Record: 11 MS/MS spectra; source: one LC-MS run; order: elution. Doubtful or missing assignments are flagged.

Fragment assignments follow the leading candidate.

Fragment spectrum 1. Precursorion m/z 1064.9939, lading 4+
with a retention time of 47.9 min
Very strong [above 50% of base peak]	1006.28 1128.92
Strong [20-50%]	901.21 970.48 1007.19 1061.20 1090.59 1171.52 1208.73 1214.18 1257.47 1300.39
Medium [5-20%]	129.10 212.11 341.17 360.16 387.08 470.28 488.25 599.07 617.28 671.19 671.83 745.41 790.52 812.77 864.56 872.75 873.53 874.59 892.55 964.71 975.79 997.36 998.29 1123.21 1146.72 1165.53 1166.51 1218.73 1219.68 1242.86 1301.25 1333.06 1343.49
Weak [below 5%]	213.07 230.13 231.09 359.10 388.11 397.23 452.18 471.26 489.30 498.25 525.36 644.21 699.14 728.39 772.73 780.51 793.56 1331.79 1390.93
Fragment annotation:
- y3, 397.23
- y4, 525.36
- y6, 790.52
- y10, 1218.73
- y15^2+, 872.75
- y16^2+, 901.21
- y18^2+, 1006.28
- y30^3+, 1090.59
- y31^3+, 1128.92
- y32^3+, 1171.52
- y33^3+, 1214.18
- b2, 129.10
- b3, 230.13
- b4, 359.10
- b5, 488.25
- b6, 617.28
- b7, 745.41
- b3-H2O, 212.11
- b4-H2O, 341.17
- b5-H2O, 470.28
- b7-NH3, 728.39
- y26^3+ or b9-H2O, 970.48
- b5-H2O 13C, 471.26
- b5 13C, 489.30
Best hit: GATEEEQQDSGSEPRGDEDDIPLGPQSNVSLLDQHQHLK as its M+1 isotope (less likely, 30%) / GATEEEQQDSGSEPRGDEDDIPLGPQSN(deam)VSLLDQHQHLK (less likely, 20%) / GATEEEQQDSGSEPRGDEDDIPLGPQ(deam)SNVSLLDQHQHLK (less likely, 15%) / GATEEEQQ(deam)DSGSEPRGDEDDIPLGPQSNVSLLDQHQHLK (less likely, 5%)

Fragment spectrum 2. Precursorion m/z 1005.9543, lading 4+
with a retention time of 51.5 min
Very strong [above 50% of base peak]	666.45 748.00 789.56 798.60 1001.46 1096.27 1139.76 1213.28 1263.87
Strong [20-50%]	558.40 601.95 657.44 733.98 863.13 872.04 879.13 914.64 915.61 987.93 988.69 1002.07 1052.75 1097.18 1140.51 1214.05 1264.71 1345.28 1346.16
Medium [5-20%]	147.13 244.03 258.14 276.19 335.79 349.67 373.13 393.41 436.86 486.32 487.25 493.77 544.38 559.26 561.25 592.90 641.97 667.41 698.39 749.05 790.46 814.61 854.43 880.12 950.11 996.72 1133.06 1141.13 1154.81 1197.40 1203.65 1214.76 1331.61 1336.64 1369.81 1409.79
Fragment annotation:
- y1, 147.13
- y2, 276.19
- y4, 486.32
- y4^2+, 244.03
- y11^2+, 641.97
- y14^2+, 814.61
- y15^2+, 879.13
- y16^2+, 914.64
- y17^2+, 987.93
- y18^2+, 1052.75
- y19^2+, 1096.27
- y20^2+, 1139.76
- y21^2+, 1213.28
- y22^2+, 1263.87
- y23^2+, 1345.28
- y24^2+, 1409.79
- b3, 373.13
- b5, 561.25
- b6, 698.39
- b6^2+, 349.67
- b7^2+, 393.41
- b8^2+, 436.86
- b9^2+, 493.77
- b10^2+, 558.40
- b11^2+, 601.95
- b12, 1331.61
- b12^2+, 666.45
- b13^2+, 748.00
- b15^2+, 872.04
- b21^2+, 1197.40
- b24^2+, 1369.81
- b5-NH3, 544.38
- b8-H2O, 854.43
- b17-H2O^2+, 950.11
- b14^2+ or b21^3+, 798.60
- y4 13C, 487.25
Best hit: RTDSTHSSNESEYTFSSEFAETEDIAPRTEEPIEK as its M+1 isotope (highly likely, 90%)
Mods: none
Source protein: Unconventional myosin-Va (Myo5a, Q99104)
Position in protein: 1112-1146
Order not shown by the fragments: R1-D3, S4-T5, T22-D24, I25-E31, P32-I33

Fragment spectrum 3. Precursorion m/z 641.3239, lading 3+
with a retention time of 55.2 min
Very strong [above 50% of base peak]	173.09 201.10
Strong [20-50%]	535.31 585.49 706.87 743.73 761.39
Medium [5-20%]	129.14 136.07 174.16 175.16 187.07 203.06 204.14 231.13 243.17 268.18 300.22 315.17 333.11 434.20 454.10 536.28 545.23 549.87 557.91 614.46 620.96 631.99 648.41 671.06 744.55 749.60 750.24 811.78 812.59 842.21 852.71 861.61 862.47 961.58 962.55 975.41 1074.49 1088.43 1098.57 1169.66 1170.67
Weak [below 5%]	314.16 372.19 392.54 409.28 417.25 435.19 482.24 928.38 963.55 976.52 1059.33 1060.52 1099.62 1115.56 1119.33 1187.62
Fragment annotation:
- y2, 204.14
- y3, 333.11
- y4, 434.20
- y5, 535.31
- y5^2+, 268.18
- y6, 648.41
- y7, 761.39
- y9, 961.58
- y10, 1098.57
- y10^2+, 549.87
- y11, 1169.66
- y11^2+, 585.49
- y12^2+, 620.96
- y16^2+, 811.78
- y17^2+, 861.61
- b2, 201.10
- b3, 300.22
- y1-H2O, 129.14
- y2-NH3, 187.07
- y3-H2O, 315.17
- y4-NH3, 417.25
- a2, 173.09
- y4 13C, 435.19
- y5 13C, 536.28
- y9 13C, 962.55
- y10 13C, 1099.62
- y11 13C, 1170.67
Best hit: TVVSGSC(triox)AAHSLLITTEGK (about even, 40%)

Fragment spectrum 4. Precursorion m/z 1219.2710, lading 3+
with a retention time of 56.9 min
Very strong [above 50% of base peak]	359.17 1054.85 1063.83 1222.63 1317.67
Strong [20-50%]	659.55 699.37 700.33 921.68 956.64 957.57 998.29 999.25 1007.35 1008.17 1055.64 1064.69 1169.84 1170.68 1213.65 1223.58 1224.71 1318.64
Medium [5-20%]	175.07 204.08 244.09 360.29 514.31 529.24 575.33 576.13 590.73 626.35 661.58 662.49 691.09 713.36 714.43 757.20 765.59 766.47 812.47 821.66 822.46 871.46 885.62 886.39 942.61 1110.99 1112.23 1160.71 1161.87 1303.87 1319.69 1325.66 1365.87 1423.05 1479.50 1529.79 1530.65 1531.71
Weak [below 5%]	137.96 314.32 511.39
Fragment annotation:
- y1, 175.07
- y3, 359.17
- y6, 699.37
- y7, 812.47
- y12, 1317.67
- y12^2+, 659.55
- y14, 1529.79
- y14^2+, 765.59
- b4, 529.24
- b6, 713.36
- b8, 942.61
- b15^2+, 885.62
- b17^2+, 956.64
- b18^2+, 1007.35
- b19^2+, 1063.83
- b20^2+, 1112.23
- b21^2+, 1169.84
- y2-H2O, 244.09
- b4-H2O, 511.39
- b18-H2O^2+, 998.29
- b19-H2O^2+, 1054.85
- b21-H2O^2+, 1160.71
- y3 13C, 360.29
- y12 13C, 1318.64
Best hit: KREDAITQQNTIQNEAATLPDPGTSYLPQDPSR as its M+1 isotope (about even, 45%) / KREDAITQQN(deam)TIQNEAATLPDPGTSYLPQDPSR (less likely, 15%) / KREDAITQQ(deam)NTIQNEAATLPDPGTSYLPQDPSR (less likely, 15%)

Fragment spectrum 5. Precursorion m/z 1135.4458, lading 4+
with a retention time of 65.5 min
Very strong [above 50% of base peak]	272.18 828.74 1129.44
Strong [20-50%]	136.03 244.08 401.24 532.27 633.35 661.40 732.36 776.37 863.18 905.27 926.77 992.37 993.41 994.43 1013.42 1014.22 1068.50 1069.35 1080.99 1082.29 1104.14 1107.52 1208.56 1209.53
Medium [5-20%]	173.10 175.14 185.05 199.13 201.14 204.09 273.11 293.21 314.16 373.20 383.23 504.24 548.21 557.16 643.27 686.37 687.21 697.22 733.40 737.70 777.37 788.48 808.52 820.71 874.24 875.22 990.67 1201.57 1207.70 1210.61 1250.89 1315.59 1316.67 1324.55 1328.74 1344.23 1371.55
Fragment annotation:
- y1, 175.14
- y2, 272.18
- y3, 401.24
- y3^2+, 201.14
- y4, 532.27
- y5, 661.40
- y6, 776.37
- y7, 905.27
- y8, 992.37
- y10, 1208.56
- y11, 1371.55
- y11^2+, 686.37
- b2, 244.08
- b3, 373.20
- b4, 504.24
- b5, 633.35
- b6, 732.36
- y3-H2O, 383.23
- y5-H2O, 643.27
- y9 or b9, 1107.52
- imm Y, 136.03
- b6 13C, 733.40
- y6 13C, 777.37
- y10 13C, 1209.53
Best hit: NEEMEVM(ox)EVEDEGRSGEESESESEYEEYTDSEDEMEPR as its M+3 isotope (highly likely, 90%)
Mods: oxidation on M7
Source protein: Microfibrillar-associated protein 1A (Mfap1a, C0HKD8)
Position in protein: 161-198
Order not shown by the fragments: N1-E2, M7-E27, T29-D30

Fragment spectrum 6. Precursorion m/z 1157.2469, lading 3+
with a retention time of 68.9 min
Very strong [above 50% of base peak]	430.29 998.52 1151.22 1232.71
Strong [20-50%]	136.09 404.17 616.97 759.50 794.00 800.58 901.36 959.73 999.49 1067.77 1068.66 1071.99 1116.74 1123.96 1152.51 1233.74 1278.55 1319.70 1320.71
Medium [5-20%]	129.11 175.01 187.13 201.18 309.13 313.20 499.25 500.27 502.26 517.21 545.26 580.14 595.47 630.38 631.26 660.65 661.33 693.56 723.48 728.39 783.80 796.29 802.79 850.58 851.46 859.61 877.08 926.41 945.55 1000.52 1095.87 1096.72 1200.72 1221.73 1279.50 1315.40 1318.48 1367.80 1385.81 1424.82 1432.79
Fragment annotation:
- y7, 800.58
- y11, 1232.71
- y12, 1319.70
- y12^2+, 660.65
- y13, 1432.79
- y27^2+, 1367.80
- y29^2+, 1424.82
- y32^3+, 1071.99
- b14, 1278.55
- b17^2+, 759.50
- b18^2+, 802.79
- b19^2+, 859.61
- y1-H2O, 129.11
- b18-H2O^2+, 794.00
- b19-H2O^2+, 850.58
- y33^3+ or y21^2+, 1095.87
- p-H2O^3+, 1151.22
- y11 13C, 1233.74
- b14 13C, 1279.50
- y12 13C, 1320.71
Best hit: SPAPMHGGNSSSPAPAASITSMLSPSFTPTSVIRK as its M+1 isotope (highly likely, 90%)
Mods: none
Source protein: Eukaryotic translation initiation factor 4E transporter (Eif4enif1, Q9EST3)
Position in protein: 669-703
Order not shown by the fragments: S1-A3, P4-H6, N9-A14, P15-A17, T20-M22, P25-T28, P29-K35

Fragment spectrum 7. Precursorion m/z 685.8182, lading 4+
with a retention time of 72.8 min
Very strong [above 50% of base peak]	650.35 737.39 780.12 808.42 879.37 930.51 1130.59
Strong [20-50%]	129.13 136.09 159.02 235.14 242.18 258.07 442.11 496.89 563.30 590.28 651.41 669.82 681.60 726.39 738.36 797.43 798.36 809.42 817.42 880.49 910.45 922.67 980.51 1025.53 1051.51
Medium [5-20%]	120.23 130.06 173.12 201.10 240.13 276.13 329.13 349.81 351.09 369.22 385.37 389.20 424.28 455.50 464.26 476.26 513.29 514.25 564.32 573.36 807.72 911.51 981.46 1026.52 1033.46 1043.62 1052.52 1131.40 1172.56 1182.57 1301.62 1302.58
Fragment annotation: none
Best hit: no confident match

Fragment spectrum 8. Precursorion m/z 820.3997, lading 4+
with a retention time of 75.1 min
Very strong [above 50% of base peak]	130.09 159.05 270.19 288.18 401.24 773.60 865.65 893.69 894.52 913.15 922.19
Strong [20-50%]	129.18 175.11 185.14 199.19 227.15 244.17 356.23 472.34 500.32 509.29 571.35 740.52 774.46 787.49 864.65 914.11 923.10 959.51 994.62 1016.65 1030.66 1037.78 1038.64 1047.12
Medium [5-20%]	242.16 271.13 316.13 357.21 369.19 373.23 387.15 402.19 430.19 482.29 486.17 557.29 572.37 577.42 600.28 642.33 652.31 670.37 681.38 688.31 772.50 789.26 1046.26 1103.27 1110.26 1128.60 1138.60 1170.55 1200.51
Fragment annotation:
- y2, 244.17
- y4, 509.29
- y6, 681.38
- y11, 1200.51
- y14^2+, 773.60
- y16^2+, 865.65
- y16^3+, 577.42
- y17^2+, 893.69
- y20^2+, 1103.27
- b2, 175.11
- b3, 288.18
- b4, 401.24
- b5, 500.32
- b6, 571.35
- b7, 642.33
- y1-H2O, 129.18
- y2-NH3, 227.15
- b3-H2O, 270.19
- b5-H2O, 482.29
- a4, 373.23
- a5, 472.34
- b4 13C, 402.19
Best hit: SSIIVAADESTISW(diox)GPSPTFGELGYGDHKPK (more likely than not, 80%)

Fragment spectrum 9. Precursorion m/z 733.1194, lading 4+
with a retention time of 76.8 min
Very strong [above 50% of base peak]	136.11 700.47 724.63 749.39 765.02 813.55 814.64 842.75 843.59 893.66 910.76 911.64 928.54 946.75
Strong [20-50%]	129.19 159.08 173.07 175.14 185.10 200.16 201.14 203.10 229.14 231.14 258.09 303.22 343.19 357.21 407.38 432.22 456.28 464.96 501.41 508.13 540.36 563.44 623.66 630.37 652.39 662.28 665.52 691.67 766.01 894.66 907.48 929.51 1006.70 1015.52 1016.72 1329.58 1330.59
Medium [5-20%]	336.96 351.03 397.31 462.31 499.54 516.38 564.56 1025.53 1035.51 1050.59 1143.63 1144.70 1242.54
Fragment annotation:
- y1, 175.14
- y2, 303.22
- y3, 432.22
- y4, 563.44
- y5, 749.39
- y7, 1025.53
- y9, 1242.54
- y10, 1329.58
- y10^2+, 665.52
- y12^2+, 765.02
- y13^2+, 814.64
- y14^2+, 842.75
- y15^2+, 893.66
- b3, 343.19
- b4, 456.28
- b4^2+, 229.14
- b6, 700.47
- b6^2+, 351.03
- b7, 813.55
- b7^2+, 407.38
- b8, 928.54
- b8^2+, 464.96
- b9, 1015.52
- b10, 1143.63
- imm Y, 136.11
- imm W, 159.08
- b8 13C, 929.51
- b9 13C, 1016.72
- b10 13C, 1144.70
- y10 13C, 1330.59
Best hit: SVRLPFLDSQTGVAQSNCYIWMEKR as its M+1 isotope (almost certain, 99%)
Mods: none
Source protein: Zinc finger protein ubi-d4 (Dpf2, Q61103)
Position in protein: 36-60
Order not shown by the fragments: S1-R3, P5-F6, A14-Q15, N17-C18, Y19-I20

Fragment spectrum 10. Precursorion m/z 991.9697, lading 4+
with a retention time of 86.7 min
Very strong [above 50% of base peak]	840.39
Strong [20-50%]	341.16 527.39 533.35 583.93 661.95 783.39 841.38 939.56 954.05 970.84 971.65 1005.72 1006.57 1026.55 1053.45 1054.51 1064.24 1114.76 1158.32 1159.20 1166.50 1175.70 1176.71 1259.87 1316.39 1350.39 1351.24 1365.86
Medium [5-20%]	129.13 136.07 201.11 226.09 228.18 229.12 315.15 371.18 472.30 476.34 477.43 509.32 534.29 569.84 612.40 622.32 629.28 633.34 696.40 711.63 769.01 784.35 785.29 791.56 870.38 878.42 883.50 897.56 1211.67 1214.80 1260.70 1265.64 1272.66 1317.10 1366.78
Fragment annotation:
- y19^2+, 1064.24
- y20^2+, 1114.76
- y21^2+, 1158.32
- y22^2+, 1214.80
- y25^2+, 1350.39
- b2, 228.18
- b10, 1053.45
- b10^2+, 527.39
- b11, 1166.50
- b11^2+, 583.93
- b12, 1265.64
- b12^2+, 633.34
- b13^2+, 661.95
- b14^2+, 711.63
- b15^2+, 769.01
- y1-H2O, 129.13
- y5-H2O, 622.32
- y10 or b24^2+, 1211.67
- imm Y, 136.07
Best hit: VQAEHSESGQLVGVDLSTGEPMVAAEMGVWDNYCVKK as its M+1 isotope (about even, 50%) / VQAEHSESGQLVGVDLSTGEPMVAAEMGVWDN(deam)YCVKK (less likely, 30%)
Source protein: T-complex protein 1 subunit zeta (Cct6a, P80317)
Position in protein: 466-502

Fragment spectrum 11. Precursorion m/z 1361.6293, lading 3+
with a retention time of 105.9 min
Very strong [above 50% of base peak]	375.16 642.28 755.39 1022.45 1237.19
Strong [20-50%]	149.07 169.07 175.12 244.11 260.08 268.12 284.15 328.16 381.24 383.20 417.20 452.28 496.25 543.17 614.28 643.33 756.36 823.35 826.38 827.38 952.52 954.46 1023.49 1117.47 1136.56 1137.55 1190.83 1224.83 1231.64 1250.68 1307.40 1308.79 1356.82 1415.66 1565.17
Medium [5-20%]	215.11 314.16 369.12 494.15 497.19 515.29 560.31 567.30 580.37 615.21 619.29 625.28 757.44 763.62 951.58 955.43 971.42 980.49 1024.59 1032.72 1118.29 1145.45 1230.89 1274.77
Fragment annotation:
- y1, 175.12
- y3, 417.20
- y5, 619.29
- y7, 823.35
- y8, 951.58
- y9, 1022.45
- y10, 1137.55
- y11, 1250.68
- y22^2+, 1190.83
- y29^2+, 1565.17
- b2, 260.08
- b3, 375.16
- b5, 543.17
- b6, 642.28
- b7, 755.39
- b8, 826.38
- b9, 954.46
- b6-NH3, 625.28
- a6, 614.28
- y4-NH3 or a5, 515.29
- b6 13C, 643.33
- b7 13C, 756.36
- b8 13C, 827.38
- b9 13C, 955.43
- y9 13C, 1023.49
Best hit: MQDPAVLAQGQDSECEGLFHSSSISTLLDAQGFSDLER as its M+1 isotope (about even, 60%) / MQDPAVLAQGQ(deam)DSECEGLFHSSSISTLLDAQGFSDLER (less likely, 10%)

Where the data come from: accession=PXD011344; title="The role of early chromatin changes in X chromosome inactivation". This one is from Mus musculus. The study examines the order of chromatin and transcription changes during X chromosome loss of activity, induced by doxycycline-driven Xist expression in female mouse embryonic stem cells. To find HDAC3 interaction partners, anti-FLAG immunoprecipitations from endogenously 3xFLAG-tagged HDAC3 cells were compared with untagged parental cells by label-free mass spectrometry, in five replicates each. Recorded for this sample: strain: TX1072 female embryonic stem cell line or derived clone; material: embryonic stem cell nuclear extract; extract: anti-FLAG immunoprecipitation, on-bead digest. Enzymatic digestion was performed using trypsin. Peptides were fragmented with HCD and the spectra were recorded on Orbitrap Fusion. Fragment masses are of low resolution, good to about 0.5 m/z.